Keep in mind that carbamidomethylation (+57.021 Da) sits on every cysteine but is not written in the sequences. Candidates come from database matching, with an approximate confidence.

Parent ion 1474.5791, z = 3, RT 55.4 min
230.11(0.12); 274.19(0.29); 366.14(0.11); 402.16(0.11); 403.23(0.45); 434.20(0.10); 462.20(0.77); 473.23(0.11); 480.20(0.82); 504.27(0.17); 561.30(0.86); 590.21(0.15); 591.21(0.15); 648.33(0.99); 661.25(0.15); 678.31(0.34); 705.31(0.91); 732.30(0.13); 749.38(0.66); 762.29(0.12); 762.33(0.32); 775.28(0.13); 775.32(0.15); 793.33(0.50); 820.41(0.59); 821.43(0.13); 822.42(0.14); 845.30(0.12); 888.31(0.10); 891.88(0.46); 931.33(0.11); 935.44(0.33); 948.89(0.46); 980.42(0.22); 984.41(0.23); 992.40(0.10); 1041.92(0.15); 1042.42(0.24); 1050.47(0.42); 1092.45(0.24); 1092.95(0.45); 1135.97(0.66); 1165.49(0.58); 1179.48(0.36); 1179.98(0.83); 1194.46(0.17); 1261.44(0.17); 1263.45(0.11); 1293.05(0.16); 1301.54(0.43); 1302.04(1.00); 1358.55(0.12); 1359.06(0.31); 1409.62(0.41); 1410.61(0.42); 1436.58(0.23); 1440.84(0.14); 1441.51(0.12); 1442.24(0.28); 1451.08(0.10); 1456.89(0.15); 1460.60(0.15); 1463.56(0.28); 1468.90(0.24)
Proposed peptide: TQSYPTDWS(ph)DDESNNPFSSTDANGDSNPFDDDATSGTEVR
Match confidence: 80%
Also possible: TQSYPTDWSDDES(ph)NNPFSSTDANGDSNPFDDDATSGTEVR, 20%
Positional isomers that this scan does not fully resolve.
Taxon: Homo sapiens
Measured neutral mass: 4420.715 Da
Peak identities (top candidate): 274.19 (y2); 403.23 (y3); 504.27 (y4); 561.30 (y5); 648.33 (y6); 749.38 (y7); 820.41 (y8); 935.44 (y9); 1050.47 (y10); 1165.49 (y11); 1409.62 (y13); 705.31 (y13++); 762.33 (y14++); 891.88 (y17++); 948.89 (y18++); 984.41 (y19++); 1041.92 (y20++); 1092.45 (y21++); 1135.97 (y22++); 1179.48 (y23++); 1301.54 (y25++); 1358.55 (y26++); 230.11 (b2); 480.20 (b4); 678.31 (b6); 793.33 (b7); 1261.44 (b10); 1293.05 (y25-NH3++); 462.20 (b4-H2O); 775.32 (b7-H2O); 1468.90 (precursor-NH3+++); 402.16 (TDAN internal); 590.21 (PFDDD internal); 661.25 (PFDDDA internal); 1042.42 (y20++ 13C); 1092.95 (y21++ 13C); 1179.98 (y23++ 13C); 1302.04 (y25++ 13C); 1359.06 (y26++ 13C); 1410.61 (y13 13C)

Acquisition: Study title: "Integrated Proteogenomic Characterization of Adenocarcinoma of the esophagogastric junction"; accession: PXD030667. The sample material stems from Homo sapiens. Proteins were digested with trypsin. Data were collected on autoflex.